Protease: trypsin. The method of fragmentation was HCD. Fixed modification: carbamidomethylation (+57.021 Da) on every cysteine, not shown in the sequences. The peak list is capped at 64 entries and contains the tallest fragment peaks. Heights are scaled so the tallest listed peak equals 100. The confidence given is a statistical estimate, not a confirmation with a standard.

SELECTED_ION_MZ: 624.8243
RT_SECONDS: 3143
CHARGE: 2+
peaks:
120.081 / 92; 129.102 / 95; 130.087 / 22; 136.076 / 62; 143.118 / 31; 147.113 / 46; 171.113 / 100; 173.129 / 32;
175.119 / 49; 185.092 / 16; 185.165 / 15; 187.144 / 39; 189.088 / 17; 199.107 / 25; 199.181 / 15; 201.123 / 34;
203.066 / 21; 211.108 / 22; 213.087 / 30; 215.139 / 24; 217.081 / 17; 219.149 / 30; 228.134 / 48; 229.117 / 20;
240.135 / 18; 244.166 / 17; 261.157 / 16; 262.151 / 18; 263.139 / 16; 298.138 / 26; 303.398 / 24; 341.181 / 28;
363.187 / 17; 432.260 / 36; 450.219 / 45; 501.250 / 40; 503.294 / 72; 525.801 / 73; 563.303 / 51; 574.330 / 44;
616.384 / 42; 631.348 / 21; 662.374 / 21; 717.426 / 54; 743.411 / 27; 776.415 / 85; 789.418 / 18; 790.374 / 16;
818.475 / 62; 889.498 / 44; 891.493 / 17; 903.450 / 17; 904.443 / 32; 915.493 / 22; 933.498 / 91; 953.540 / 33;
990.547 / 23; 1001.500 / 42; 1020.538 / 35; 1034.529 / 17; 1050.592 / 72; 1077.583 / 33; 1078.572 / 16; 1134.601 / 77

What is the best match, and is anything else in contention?
  DSLDTTLAGISR (confidence 99%)

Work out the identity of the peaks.
175.119 [y(1)]; 203.066 [b(2)]; 262.151 [y(2)]; 298.138 [b(3)-H2O]; 432.260 [y(4)]; 503.294 [y(5)]; 616.384 [y(6)]; 717.426 [y(7)]; 818.475 [y(8)]; 915.493 [y(9)-H2O]; 933.498 [y(9)]

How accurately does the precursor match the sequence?
That is an error of -1.4 ppm, since the calculated m/z is 624.8251.

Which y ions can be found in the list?
y1, y2, y4, y5, y6, y7, y8 and y9.

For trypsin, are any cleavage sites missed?
No, none.

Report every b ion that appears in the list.
b2.